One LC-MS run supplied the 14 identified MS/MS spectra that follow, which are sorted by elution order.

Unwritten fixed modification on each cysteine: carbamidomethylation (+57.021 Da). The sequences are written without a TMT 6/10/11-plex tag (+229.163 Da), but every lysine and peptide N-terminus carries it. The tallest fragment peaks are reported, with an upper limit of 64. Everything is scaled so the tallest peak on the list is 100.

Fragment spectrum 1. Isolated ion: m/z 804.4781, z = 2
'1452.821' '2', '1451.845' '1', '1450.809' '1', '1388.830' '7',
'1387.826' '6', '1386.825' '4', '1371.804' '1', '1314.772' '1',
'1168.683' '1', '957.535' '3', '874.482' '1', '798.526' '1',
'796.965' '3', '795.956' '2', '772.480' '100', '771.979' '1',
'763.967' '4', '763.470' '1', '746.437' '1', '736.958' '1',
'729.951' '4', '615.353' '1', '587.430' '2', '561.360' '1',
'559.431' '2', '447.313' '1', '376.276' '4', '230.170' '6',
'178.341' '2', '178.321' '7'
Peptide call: KM(+15.99)QANNAK
Confidence: 90%
Next best: none
Protein match: Large ribosomal subunit protein eL29 (RPL29, P47914)
Annotated peaks: 772.480: precursor-CH4SO++ | 230.170: tag ion | 376.276: y1 | 957.535: y7-CH4SO | 587.430: b1 | 559.431: a1 | 795.956: precursor-NH3++ | 1168.683: b7-CH4SO | 798.526: b3-CH4SO | 746.437: y5 | 561.360: y3 | 447.313: y2

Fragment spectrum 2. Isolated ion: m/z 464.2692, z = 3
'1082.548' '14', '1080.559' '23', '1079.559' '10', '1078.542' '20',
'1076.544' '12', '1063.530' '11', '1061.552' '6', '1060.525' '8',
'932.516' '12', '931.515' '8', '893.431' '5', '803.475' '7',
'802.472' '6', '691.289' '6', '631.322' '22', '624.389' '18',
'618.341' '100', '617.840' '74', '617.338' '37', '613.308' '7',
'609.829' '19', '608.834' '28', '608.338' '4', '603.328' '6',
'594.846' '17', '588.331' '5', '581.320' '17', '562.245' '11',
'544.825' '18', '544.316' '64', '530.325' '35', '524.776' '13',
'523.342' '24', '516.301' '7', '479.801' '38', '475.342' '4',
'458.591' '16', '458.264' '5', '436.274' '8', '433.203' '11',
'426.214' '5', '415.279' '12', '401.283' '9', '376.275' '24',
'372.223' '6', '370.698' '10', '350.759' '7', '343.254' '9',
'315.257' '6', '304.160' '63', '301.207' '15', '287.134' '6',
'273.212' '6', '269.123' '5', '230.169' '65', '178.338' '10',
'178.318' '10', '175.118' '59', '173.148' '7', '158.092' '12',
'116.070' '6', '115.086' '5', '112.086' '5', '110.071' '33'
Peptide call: LKEEEER
Confidence: 90%
Next best: IKEEEER, 5%
Leucine and isoleucine cannot be told apart here.
Annotated peaks (best match): 230.169: tag ion | 304.160: y2 | 175.118: y1 | 479.801: b4++ | 458.591: precursor-NH3+++ | 524.776: y6++ | 415.279: b3++ | 158.092: y1-NH3 | 562.245: y4 | 433.203: y3 | 343.254: b1 | 350.759: b2++ | 287.134: y2-NH3 | 315.257: a1 | 691.289: y5 | 112.086: imm(R-NH3) | 458.264: precursor-H2O+++

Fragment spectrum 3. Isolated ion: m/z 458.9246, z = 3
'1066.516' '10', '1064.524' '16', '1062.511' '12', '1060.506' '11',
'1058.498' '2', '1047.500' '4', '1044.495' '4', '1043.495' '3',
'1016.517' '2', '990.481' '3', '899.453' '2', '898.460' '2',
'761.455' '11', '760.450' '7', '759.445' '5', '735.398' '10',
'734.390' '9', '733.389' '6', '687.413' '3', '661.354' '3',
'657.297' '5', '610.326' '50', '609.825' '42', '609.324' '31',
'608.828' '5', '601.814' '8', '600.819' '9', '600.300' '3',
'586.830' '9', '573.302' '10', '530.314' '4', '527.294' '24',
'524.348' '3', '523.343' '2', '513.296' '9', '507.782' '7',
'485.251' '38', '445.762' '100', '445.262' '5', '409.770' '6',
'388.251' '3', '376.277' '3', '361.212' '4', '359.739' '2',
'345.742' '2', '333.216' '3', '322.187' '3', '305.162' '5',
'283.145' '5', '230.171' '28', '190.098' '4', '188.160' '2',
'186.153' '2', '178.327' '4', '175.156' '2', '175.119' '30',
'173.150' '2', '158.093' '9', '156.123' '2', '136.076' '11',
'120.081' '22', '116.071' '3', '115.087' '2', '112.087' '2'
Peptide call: MKGDYFR
Confidence: 99%
Next best: none
Annotated peaks: 445.762: b4++ | 485.251: y3 | 175.119: y1 | 230.171: tag ion | 527.294: b5++ | 120.081: imm(F) | 136.076: imm(Y) | 158.093: y1-NH3 | 507.782: y6++ | 305.162: y2-NH3 | 657.297: y5 | 361.212: b1 | 530.314: int(KGD) | 322.187: y2 | 333.216: a1 | 388.251: b3++ | 359.739: b2++ | 112.087: imm(R-NH3)

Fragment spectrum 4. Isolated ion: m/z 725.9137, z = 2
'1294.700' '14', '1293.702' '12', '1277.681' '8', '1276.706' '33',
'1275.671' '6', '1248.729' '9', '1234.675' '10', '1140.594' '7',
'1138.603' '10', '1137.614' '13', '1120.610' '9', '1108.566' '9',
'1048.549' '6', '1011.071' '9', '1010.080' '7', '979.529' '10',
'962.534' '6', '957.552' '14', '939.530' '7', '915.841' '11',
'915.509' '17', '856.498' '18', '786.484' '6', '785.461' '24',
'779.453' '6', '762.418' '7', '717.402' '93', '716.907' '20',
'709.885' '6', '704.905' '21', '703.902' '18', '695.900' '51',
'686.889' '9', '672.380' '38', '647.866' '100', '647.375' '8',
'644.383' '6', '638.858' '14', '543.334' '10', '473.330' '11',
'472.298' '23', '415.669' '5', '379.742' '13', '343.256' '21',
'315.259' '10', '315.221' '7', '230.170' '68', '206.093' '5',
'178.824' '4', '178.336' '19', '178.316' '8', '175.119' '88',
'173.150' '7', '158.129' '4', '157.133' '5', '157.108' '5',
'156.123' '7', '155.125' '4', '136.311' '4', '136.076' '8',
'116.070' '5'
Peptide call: LEAEIATYRR
Confidence: 99%
Next best: none
Protein match: Keratin, type I cytoskeletal 18 (KRT18, P05783)
Annotated peaks: 717.402: precursor-NH3++ | 175.119: y1 | 230.170: tag ion | 672.380: b4 | 1276.706: b9 | 785.461: b5 | 472.298: b2 | 343.256: b1 | 716.907: precursor-H2O++ | 856.498: b6 | 638.858: b9++ | 957.552: b7 | 315.259: a1 | 979.529: y8 | 543.334: b3 | 1108.566: y9 | 1120.610: b8 | 136.076: imm(Y) | 939.530: b7-H2O | 762.418: y6-NH3 | 644.383: a4 | 779.453: y6 | 157.108: y1-H2O

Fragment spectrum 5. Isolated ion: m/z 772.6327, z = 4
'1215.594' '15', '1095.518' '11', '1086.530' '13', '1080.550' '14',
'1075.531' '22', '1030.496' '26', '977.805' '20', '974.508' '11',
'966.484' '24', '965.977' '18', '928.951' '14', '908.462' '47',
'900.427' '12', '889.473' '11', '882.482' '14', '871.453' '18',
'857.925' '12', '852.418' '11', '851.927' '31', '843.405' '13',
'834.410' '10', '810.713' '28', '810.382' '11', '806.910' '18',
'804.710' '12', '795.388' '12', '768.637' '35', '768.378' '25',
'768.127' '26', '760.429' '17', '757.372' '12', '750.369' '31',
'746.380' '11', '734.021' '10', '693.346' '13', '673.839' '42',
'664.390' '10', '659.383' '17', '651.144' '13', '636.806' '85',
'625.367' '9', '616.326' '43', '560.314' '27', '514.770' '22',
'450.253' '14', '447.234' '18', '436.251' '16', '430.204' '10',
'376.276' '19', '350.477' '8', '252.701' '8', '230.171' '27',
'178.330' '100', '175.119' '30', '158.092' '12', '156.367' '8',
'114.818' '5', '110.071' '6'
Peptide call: RQQQEEEDLNLEDRGEETVLGGGTR
Confidence: 99%
Next best: none
Protein match: G patch domain-containing protein 4 (GPATCH4, Q5T3I0)
Annotated peaks: 636.806: b8++ | 908.462: y17++ | 616.326: y12++ | 673.839: y13++ | 750.369: b10++ | 851.927: y16++ | 175.119: y1 | 810.713: b18+++ iso1 | 230.171: tag ion | 560.314: y6 | 768.127: precursor-H2O++++ | 1030.496: y19++ | 768.378: precursor-NH3++++ | 966.484: y18++ iso1 | 1075.531: y11 | 514.770: b6++ | 965.977: y18++ | 871.453: y9-H2O | 806.910: b11++ | 447.234: y5 | 659.383: y7 | 760.429: y8 | 450.253: b5++ | 928.951: b13++ | 693.346: b9++ | 843.405: b19+++ | 158.092: y1-NH3 | 889.473: y9 | 810.382: b18+++ | 430.204: y5-NH3 | 625.367: b3-NH3

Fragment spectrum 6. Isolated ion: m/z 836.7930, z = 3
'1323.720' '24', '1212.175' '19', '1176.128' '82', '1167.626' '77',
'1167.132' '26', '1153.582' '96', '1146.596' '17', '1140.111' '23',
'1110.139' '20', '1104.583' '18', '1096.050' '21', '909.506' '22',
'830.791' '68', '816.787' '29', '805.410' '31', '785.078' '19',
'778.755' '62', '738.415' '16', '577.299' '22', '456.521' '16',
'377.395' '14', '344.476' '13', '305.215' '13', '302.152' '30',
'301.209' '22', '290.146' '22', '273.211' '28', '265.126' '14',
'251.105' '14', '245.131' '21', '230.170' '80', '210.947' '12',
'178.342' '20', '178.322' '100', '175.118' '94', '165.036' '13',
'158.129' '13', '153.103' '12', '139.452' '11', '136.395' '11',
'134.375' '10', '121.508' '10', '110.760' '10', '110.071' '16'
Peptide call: ANFENLAKEKEQEDR
Confidence: 90%
Next best: none
Protein match: Src substrate cortactin (CTTN, Q14247)
Annotated peaks: 175.118: y1 | 230.170: tag ion | 1167.626: b14++ | 830.791: precursor-H2O+++ | 805.410: b5 | 273.211: a1 | 290.146: y2 | 909.506: y11++ | 301.209: b1 | 1104.583: y14++ | 738.415: b9++ | 265.126: y4-H2O++

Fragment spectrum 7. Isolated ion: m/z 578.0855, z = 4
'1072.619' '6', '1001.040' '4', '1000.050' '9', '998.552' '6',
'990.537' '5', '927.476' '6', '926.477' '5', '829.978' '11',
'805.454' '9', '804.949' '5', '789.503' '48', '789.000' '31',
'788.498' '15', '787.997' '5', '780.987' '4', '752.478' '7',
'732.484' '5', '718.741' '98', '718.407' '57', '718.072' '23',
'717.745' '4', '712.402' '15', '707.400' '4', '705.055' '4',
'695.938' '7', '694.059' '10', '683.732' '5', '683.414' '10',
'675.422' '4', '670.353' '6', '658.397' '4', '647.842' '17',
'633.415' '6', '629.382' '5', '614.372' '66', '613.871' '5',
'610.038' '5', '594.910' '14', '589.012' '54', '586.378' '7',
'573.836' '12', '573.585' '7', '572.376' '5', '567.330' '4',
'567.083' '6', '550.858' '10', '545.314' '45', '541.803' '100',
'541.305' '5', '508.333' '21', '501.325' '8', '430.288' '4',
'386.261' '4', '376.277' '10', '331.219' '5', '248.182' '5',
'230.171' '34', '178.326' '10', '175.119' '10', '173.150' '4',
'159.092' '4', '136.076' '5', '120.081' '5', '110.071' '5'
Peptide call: TVDLKPDWGKGYSR
Confidence: 99%
Next best: none
Protein match: Stress-induced-phosphoprotein 1 (STIP1, P31948)
Annotated peaks: 541.803: y7++ | 614.372: b7++ | 589.012: y11+++ | 545.314: b3 | 230.171: tag ion | 508.333: b5++ | 647.842: y9++ | 573.836: precursor-NH3++++ | 175.119: y1 | 573.585: precursor-H2O++++ | 586.378: int(DLK) | 610.038: b10+++ | 331.219: b1 | 136.076: imm(Y) | 658.397: b4 | 430.288: b2 | 159.092: imm(W)

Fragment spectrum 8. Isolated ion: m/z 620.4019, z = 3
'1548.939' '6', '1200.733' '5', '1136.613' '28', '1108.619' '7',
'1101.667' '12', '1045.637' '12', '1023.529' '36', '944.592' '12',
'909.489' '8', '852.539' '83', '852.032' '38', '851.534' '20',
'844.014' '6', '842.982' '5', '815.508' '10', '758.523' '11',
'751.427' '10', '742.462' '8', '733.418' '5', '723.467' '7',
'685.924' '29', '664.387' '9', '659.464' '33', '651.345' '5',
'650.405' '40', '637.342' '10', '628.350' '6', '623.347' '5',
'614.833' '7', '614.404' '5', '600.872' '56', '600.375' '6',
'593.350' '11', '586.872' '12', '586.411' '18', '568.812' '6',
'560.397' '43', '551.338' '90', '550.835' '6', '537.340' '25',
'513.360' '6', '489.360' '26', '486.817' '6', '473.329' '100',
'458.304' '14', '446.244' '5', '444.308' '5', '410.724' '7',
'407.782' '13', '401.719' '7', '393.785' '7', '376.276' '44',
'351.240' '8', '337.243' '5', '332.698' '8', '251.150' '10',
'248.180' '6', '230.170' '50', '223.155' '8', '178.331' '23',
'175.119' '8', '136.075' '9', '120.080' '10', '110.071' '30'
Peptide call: NKLTGEVVALK
Confidence: 99%
Next best: none
Protein match: Cyclin-dependent kinase 2 (CDK2, P24941)
Annotated peaks: 551.338: b6++ | 600.872: b7++ | 230.170: tag ion | 376.276: y1 | 560.397: y3 | 650.405: b8++ | 659.464: y4 | 685.924: b9++ | 489.360: y2 | 458.304: b4++ | 407.782: b3++ | 944.592: y7 | 1045.637: y8 | 1101.667: b6 | 351.240: b2++ | 742.462: b10++ | 486.817: b5++ | 614.404: precursor-H2O+++ | 1200.733: b7

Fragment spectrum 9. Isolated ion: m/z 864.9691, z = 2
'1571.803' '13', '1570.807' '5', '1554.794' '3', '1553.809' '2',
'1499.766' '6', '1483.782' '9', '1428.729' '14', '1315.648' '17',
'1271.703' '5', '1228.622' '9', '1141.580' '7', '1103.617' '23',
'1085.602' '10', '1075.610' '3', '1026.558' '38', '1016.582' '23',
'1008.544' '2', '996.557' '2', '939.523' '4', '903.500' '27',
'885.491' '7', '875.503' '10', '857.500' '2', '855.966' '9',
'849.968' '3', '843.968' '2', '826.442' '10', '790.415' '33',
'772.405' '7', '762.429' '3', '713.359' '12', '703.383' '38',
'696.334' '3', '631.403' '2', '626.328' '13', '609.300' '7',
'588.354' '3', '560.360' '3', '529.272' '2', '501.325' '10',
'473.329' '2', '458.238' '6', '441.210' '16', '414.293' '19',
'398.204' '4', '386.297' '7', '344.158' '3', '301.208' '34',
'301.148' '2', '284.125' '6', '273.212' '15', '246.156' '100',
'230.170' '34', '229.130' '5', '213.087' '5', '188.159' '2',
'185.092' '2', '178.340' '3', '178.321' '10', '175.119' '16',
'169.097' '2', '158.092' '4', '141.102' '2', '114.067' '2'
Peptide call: ALSSDSILSPAPDAR
Confidence: 99%
Next best: none
Protein match: Mitotic interactor and substrate of PLK1 (MISP, Q8IVT2)
Annotated peaks: 246.156: y2 | 1026.558: y10 | 703.383: b5 | 301.208: b1 | 230.170: tag ion | 790.415: b6 | 903.500: b7 | 1103.617: b9 | 1016.582: b8 | 414.293: b2 | 1315.648: y13 | 441.210: y4-NH3 | 175.119: y1 | 273.212: a1 | 1428.729: y14 | 626.328: y6 | 713.359: y7 | 1085.602: b9-H2O | 826.442: y8 | 875.503: a7 | 501.325: b3 | 1483.782: b13 | 855.966: precursor-H2O++ | 1228.622: y12 | 885.491: b7-H2O | 1141.580: y11 | 386.297: a2 | 609.300: y6-NH3 | 772.405: b6-H2O | 284.125: int(APD) | 458.238: y4 | 1271.703: b11 | 229.130: y2-NH3 | 213.087: int(PD) | 939.523: y9 | 158.092: y1-NH3 | 588.354: b4 | 344.158: y3-NH3 | 696.334: y7-NH3 | 560.360: a4 | 185.092: int(SP) | 473.329: a3 | 1008.544: y10-H2O | 529.272: y5 | 169.097: int(PA) | 141.102: int(PA-CO)

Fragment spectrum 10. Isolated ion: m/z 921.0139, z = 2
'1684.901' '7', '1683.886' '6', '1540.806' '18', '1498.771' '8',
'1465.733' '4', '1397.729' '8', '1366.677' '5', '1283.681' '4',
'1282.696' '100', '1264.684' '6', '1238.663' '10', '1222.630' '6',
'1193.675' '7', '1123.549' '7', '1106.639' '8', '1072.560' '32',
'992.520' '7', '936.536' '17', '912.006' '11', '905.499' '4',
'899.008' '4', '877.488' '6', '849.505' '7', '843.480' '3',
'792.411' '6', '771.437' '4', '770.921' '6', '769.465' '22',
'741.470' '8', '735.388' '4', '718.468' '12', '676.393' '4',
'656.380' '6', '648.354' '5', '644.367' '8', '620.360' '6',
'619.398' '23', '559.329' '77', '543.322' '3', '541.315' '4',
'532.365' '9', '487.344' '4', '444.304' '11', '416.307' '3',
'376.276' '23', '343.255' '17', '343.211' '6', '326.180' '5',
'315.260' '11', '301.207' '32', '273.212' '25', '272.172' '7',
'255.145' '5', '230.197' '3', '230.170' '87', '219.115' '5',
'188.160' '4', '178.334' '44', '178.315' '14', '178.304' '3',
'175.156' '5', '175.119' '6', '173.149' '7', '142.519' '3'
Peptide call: APSYSGLSMVSGVK
Confidence: 99%
Next best: none
Protein match: Spastin (SPAST, Q9UBP0)
Annotated peaks: 230.170: tag ion | 301.207: b1 | 273.212: a1 | 619.398: y4 | 376.276: y1 | 1540.806: y13 | 936.536: y7 | 718.468: y5 | 912.006: precursor-H2O++ | 532.365: y3 | 1106.639: y9 | 849.505: y6 | 1193.675: y10 | 1123.549: b9 | 992.520: b8 | 1222.630: b10 | 792.411: b6 | 770.921: y13++ | 620.360: a4 | 648.354: b4 | 1366.677: b12 | 905.499: b7 | 1465.733: b13 | 735.388: b5
Likely also present: LTDPIPTTETSIAPR [z=2] - 175.119: y1 | 272.172: y2 | 343.211: y3 | 444.304: b2 | 543.322: y5 | 559.329: b3 | 656.380: b4 | 769.465: b5 | 1072.560: y10 | 1282.696: y12 | 1397.729: y13 | 1498.771: y14

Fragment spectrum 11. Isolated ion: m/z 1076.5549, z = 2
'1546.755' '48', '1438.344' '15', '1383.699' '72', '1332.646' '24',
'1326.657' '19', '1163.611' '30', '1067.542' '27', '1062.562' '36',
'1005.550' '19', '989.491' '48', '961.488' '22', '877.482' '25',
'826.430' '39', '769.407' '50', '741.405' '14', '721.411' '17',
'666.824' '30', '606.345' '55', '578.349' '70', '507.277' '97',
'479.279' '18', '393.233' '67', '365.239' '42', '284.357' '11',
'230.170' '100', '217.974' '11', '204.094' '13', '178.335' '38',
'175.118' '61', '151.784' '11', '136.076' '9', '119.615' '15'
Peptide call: YNVYGYTGQGVFSNVVR
Confidence: 99%
Next best: none
Protein match: Serine/threonine-protein kinase PRP4 homolog (PRP4K, Q13523)
Annotated peaks: 230.170: tag ion | 507.277: b2 | 1383.699: y13 | 578.349: a3 | 393.233: b1 | 175.118: y1 | 606.345: b3 | 769.407: b4 | 989.491: b6 | 1546.755: y14 | 365.239: a1 | 826.430: b5 | 1062.562: y10 | 1163.611: y11 | 1067.542: precursor-H2O++ | 877.482: y8 | 1332.646: b10 | 1326.657: y12 | 1005.550: y9 | 479.279: a2 | 721.411: y6 | 136.076: imm(Y)

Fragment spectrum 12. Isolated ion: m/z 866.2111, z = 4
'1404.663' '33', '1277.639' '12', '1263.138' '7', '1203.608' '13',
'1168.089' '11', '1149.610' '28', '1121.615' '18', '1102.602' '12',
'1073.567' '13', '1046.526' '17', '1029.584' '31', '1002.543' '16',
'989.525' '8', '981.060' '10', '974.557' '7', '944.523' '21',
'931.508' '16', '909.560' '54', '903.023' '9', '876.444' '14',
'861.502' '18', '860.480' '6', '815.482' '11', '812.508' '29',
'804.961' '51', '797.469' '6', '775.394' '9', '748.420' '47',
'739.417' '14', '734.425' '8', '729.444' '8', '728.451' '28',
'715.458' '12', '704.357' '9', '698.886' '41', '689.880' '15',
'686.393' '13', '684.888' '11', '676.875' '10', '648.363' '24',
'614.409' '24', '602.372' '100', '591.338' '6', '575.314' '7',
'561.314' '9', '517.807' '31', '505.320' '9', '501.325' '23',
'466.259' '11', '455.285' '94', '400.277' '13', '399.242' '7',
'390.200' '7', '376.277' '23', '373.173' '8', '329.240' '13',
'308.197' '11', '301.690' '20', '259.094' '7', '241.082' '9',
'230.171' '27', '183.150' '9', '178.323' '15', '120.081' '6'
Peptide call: VATLNSEEESDPPTYKDAFPPLPEK
Confidence: 99%
Next best: none
Protein match: Vigilin (HDLBP, Q00341)
Annotated peaks: 602.372: y3 | 455.285: y6++ | 909.560: y6 | 1404.663: b11 | 1029.584: y14++ | 812.508: y5 | 728.451: b5 | 230.171: tag ion | 614.409: b4 | 501.325: b3 | 376.277: y1 | 944.523: b7 | 301.690: y3++ | 1121.615: y16-H2O++ | 931.508: int(PPTYKD) | 329.240: b1 | 1073.567: b8 | 1203.608: b18++ | 400.277: b2 | 715.458: y4 | 815.482: b6 | 308.197: int(PPL) | 1168.089: b17++ | 981.060: y13++ | 505.320: y2 | 241.082: int(EE-H2O) | 259.094: int(EE) | 120.081: imm(F) | 797.469: b6-H2O

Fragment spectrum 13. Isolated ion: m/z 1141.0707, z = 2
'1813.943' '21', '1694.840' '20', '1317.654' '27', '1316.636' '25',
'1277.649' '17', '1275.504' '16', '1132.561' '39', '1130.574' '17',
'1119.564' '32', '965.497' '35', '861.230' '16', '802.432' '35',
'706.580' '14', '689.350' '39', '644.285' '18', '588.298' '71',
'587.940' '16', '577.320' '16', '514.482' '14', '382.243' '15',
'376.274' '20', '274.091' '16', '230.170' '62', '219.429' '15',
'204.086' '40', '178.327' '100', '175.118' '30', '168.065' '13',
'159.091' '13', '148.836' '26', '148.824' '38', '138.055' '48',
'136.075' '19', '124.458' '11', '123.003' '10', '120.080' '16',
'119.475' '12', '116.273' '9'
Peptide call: GWDTLYWTSYTTSTITR
Confidence: 90%
Next best: none
Protein match: Prolow-density lipoprotein receptor-related protein 1 (LRP1, Q07954)
Annotated peaks: 588.298: b3 | 230.170: tag ion | 1132.561: precursor-NH3++ | 689.350: b4 | 965.497: b6 | 802.432: b5 | 175.118: y1 | 1316.636: y11 | 136.075: imm(Y) | 1130.574: y10 | 577.320: y5 | 159.091: imm(W)

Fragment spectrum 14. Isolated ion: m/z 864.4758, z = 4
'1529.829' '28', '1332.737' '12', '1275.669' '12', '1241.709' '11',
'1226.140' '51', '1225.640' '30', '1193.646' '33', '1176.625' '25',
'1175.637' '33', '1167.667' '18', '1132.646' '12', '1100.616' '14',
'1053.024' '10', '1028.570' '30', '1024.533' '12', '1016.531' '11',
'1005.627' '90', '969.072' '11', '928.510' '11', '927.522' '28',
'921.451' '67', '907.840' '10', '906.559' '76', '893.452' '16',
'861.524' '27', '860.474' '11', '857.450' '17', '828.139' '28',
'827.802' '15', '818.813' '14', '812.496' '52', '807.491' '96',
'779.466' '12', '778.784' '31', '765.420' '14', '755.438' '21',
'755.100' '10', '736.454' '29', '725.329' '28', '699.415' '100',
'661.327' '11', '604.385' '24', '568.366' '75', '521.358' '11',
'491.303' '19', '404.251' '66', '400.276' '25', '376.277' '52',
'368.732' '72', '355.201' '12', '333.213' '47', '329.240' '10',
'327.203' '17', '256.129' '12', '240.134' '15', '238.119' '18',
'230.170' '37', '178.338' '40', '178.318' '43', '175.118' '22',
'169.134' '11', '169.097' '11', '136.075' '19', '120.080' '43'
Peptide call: VAPAPAAVVPPTGPGM(+15.99)APVPTGVFTDIPISNIR
Confidence: 90%
Next best: none
Protein match: Dihydrolipoyllysine-residue acetyltransferase component of pyruvate dehydrogenase complex, mitochondrial (DLAT, P10515)
Annotated peaks: 699.415: y6 | 807.491: b7 | 1005.627: b9 | 906.559: b8 | 568.366: b4 | 812.496: y7 | 1226.140: y24++ iso1 | 120.080: imm(F) | 230.170: tag ion | 1175.637: y10 | 1193.646: y24-CH4SO++ | 1028.570: y9 | 1225.640: y24++ | 736.454: b6 | 927.522: y8 | 1529.829: y14 | 400.276: b2 | 175.118: y1 | 238.119: int(PTG-H2O) | 240.134: int(APA) | 765.420: y14++ | 256.129: int(PTG) | 169.097: int(AP) | 329.240: b1

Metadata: Sample origin: Homo sapiens. The protease here was trypsin. Data were collected with HCD fragmentation on Orbitrap Fusion Lumos.